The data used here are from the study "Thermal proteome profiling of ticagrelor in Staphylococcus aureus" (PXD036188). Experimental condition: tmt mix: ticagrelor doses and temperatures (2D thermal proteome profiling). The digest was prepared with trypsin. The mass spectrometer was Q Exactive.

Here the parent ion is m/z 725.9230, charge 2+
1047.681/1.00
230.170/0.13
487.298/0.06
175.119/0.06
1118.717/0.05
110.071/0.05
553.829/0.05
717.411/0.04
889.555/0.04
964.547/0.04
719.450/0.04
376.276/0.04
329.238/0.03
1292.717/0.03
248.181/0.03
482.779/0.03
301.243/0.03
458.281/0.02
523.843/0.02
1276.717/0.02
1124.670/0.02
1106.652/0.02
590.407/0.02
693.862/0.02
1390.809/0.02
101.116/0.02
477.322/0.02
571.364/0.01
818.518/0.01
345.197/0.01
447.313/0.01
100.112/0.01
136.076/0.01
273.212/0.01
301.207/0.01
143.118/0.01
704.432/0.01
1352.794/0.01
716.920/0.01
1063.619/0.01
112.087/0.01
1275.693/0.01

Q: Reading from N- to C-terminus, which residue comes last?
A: That is arginine (R).

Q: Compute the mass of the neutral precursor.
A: 1449.831 Da [(m/z − 1.00728) × 2].

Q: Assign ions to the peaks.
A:
y_1 +R: 175.119
y_4 +VVN: 487.298
y_7 +FK[TMT6plex]D: 1106.652
y_7²⁺: 553.829
b_1 +[TMT6plex]-D: 345.197
b_4 +FK[TMT6plex]D: 964.547
b_4²⁺: 482.779
b_5 +V: 1063.619
precursor-H2O²⁺: 716.920
precursor-NH3²⁺: 717.411
imm R-NH3: 112.087
cleaved tag: 230.170

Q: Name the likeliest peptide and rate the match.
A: [TMT6plex]-DFK[TMT6plex]DVVNR
Estimated probability: 98%

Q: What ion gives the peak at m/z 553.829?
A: That's y_7²⁺ at m/z 553.829, in other words the last 7 residues (FKDVVNR), charge 2+.